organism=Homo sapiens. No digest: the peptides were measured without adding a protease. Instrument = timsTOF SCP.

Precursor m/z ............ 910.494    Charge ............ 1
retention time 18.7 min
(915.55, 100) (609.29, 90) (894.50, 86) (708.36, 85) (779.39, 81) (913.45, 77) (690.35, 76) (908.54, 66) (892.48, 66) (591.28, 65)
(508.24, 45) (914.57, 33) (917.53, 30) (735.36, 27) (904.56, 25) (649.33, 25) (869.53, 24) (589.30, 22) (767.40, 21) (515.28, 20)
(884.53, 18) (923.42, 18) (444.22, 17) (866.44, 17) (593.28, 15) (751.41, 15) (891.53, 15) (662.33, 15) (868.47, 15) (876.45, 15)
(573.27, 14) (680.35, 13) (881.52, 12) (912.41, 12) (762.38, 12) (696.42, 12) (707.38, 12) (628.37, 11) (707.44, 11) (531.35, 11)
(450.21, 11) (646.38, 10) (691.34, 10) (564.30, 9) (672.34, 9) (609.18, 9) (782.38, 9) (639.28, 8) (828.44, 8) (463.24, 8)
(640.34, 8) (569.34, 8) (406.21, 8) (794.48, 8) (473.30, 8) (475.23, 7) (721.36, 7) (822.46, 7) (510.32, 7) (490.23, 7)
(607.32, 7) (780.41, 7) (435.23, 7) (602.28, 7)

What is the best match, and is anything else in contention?
TYDKTVAL 99%

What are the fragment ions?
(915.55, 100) [n/a] (609.29, 90) [b5] (894.50, 86) [n/a] (708.36, 85) [b6] (779.39, 81) [b7] (913.45, 77) [n/a] (690.35, 76) [b6-H2O] (908.54, 66) [n/a] (892.48, 66) [parent-H2O] (591.28, 65) [b5-H2O]
(508.24, 45) [b4] (914.57, 33) [n/a] (917.53, 30) [n/a] (735.36, 27) [n/a] (904.56, 25) [n/a] (649.33, 25) [n/a] (869.53, 24) [n/a] (589.30, 22) [n/a] (767.40, 21) [n/a] (515.28, 20) [n/a]
(884.53, 18) [n/a] (923.42, 18) [n/a] (444.22, 17) [n/a] (866.44, 17) [n/a] (593.28, 15) [n/a] (751.41, 15) [a7] (891.53, 15) [n/a] (662.33, 15) [n/a] (868.47, 15) [n/a] (876.45, 15) [n/a]
(573.27, 14) [n/a] (680.35, 13) [n/a] (881.52, 12) [n/a] (912.41, 12) [n/a] (762.38, 12) [b7-NH3] (696.42, 12) [n/a] (707.38, 12) [n/a] (628.37, 11) [y6-H2O] (707.44, 11) [n/a] (531.35, 11) [y5]
(450.21, 11) [n/a] (646.38, 10) [y6] (691.34, 10) [b6-NH3] (564.30, 9) [n/a] (672.34, 9) [n/a] (609.18, 9) [n/a] (782.38, 9) [n/a] (639.28, 8) [n/a] (828.44, 8) [n/a] (463.24, 8) [n/a]
(640.34, 8) [n/a] (569.34, 8) [n/a] (406.21, 8) [n/a] (794.48, 8) [n/a] (473.30, 8) [n/a] (475.23, 7) [n/a] (721.36, 7) [n/a] (822.46, 7) [n/a] (510.32, 7) [n/a] (490.23, 7) [b4-H2O]
(607.32, 7) [n/a] (780.41, 7) [n/a] (435.23, 7) [n/a] (602.28, 7) [n/a]